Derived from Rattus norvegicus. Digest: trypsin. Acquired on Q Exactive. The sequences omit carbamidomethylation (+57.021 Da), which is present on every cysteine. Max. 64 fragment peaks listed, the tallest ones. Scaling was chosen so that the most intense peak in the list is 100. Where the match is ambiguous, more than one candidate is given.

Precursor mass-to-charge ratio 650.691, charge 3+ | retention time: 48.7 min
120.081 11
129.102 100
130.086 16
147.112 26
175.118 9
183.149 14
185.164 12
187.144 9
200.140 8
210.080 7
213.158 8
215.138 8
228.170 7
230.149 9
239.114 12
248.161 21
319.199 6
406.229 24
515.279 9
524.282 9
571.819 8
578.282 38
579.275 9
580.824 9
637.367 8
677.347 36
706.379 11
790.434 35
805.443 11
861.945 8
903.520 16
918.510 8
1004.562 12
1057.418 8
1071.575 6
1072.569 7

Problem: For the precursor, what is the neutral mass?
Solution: 1949.051 Da, from (m/z − 1.00728) × 3.

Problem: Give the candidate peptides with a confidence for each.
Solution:
#1 KVLEHTTHTLLVGDSATK, probability 0.99

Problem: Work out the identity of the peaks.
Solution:
mz,ion
129.10,y1-18
130.09,y1-17
147.11,y1
185.16,internal VL-28
187.14,internal TL-28
213.16,internal VL
215.14,internal TL
228.17,b2
230.15,y2-18
239.11,internal HT
248.16,y2
319.20,y3
406.23,y4
515.28,b9-18^2
524.28,b9^2
571.82,b10-18^2
578.28,y6
580.82,b10^2
637.37,b11^2
677.35,y7
790.43,y8
861.95,y16^2
903.52,y9
1004.56,y10

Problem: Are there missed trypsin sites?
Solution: 1 found, after K1.

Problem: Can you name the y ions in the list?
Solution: y1, y2, y3, y4, y6, y7, y8, y9, y10 and y16.

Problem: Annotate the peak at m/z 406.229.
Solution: That's y4 at m/z 406.229, in other words the last 4 residues (SATK), charge 1+.

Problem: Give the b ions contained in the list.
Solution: b2, b9, b10 and b11.